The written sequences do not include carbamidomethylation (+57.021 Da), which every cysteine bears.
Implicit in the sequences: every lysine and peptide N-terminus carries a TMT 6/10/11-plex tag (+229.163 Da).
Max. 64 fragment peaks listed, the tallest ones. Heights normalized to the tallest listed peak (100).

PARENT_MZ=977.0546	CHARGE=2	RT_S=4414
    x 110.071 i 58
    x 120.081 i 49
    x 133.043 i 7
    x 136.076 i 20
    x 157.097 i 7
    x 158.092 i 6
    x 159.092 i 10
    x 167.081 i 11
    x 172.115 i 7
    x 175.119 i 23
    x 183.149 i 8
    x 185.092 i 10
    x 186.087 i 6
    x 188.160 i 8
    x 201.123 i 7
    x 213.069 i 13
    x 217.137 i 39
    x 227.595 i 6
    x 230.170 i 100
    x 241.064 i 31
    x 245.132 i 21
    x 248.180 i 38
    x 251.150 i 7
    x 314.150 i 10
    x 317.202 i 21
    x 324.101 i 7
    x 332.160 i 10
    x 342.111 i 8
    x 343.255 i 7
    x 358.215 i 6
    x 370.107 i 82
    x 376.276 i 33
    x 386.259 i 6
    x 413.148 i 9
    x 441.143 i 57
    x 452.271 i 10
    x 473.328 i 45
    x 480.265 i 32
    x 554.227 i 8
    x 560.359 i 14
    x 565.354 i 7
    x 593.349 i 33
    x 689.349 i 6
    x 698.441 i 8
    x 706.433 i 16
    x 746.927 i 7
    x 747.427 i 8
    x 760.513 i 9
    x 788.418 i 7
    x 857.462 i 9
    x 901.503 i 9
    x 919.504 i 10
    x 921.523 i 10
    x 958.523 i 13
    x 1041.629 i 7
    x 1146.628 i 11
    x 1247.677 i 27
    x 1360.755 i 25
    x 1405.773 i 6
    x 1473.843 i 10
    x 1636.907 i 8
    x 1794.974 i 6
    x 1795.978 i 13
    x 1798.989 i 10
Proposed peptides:
- SYIITGGLGGFGLELAR 99%
Formula: C87[13C]4H146N21[15N]O25
Monoisotopic mass: 1952.0934 Da
Precursor error: +0.6 ppm
Bonds covered: 8 of 16
From protein: Fatty acid synthase (Fasn, P19096)
Position in protein: 1879-1895
Order taken from the database: G9-A16
Marked peaks:
| m/z | ion |
|---|---|
| 175.119 | y(1) |
| 919.504 | y(9) |
| 1146.628 | y(12) |
| 1247.677 | y(13) |
| 1360.755 | y(14) |
| 1473.843 | y(15) |
| 1636.907 | y(16) |
| 317.202 | b(1) |
| 480.265 | b(2) |
| 593.349 | b(3) |
| 706.433 | b(4) |
| 921.523 | b(7) |
| 158.092 | y(1)-NH3 |
| 452.271 | a(2) |
| 565.354 | a(3) |
| 120.081 | Imm-F |
| 136.076 | Imm-Y |
| 230.170 | whole tag |
Probable co-eluting peptide: LGCEVLGVSVDSQFTHLAWINTPR (3+), giving b(4) 689.349, b(5) 788.418, y(7) 857.462, b(6) 901.503, b(7) 958.523

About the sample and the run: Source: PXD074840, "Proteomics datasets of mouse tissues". Sampled organism(s): Mus musculus. The sample: strain: C57BL/6N; sex: male and female mixed in TMT set. Peptides were generated by digestion with trypsin. The measurements used Orbitrap Exploris 240 as the mass spectrometer and HCD for fragmentation.